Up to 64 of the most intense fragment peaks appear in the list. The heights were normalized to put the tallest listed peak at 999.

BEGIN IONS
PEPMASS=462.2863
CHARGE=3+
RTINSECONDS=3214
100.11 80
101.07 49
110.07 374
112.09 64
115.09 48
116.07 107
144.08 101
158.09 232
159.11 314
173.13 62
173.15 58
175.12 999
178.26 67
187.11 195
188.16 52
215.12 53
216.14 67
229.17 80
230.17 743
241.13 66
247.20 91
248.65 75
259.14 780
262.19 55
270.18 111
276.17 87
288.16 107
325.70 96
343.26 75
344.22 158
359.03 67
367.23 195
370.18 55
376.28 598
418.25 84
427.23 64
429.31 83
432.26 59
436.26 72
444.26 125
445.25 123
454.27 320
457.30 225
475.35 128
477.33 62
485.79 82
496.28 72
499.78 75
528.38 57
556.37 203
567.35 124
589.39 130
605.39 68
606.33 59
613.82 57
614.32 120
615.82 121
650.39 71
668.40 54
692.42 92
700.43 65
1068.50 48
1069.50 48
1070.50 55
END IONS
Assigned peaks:
y1: 376.28
y2: 475.35
y3: 589.39
b1: 367.23
b2: 454.27
b3: 567.35
b4: 668.40
y4-NH3: 700.43
b2-H2O: 436.26
b4-H2O: 650.39
b4-H2O^2+: 325.70
b7-H2O^2+: 496.28
imm. Q: 101.07
imm. H: 110.07
whole tag: 230.17
Likeliest peptide: [+229.1629]-HSLTQNVK[+229.1629] [99%]
PTMs: a TMT 6/10/11-plex tag on the N-terminus and a TMT 6/10/11-plex tag on K8
Molecular formula: C55[13C]8H107N15[15N]2O17
Theoretical neutral mass: 1383.8240 Da
Explained intensity: 33%
Bond coverage: 7 of 7
Protein: RNAP delta factor (Dhaf_4845, B8FZ88)
Residues: 9-16

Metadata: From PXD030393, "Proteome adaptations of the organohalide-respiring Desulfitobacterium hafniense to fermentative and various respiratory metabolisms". Source species: Desulfitobacterium hafniense DCB-2. Sample conditions: strain: DCB-2; material: cells; extract: OFF-Gel peptide fraction; fraction: 12. The enzyme used for digestion was trypsin. Fragmentation: HCD; instrument: Orbitrap Fusion Lumos.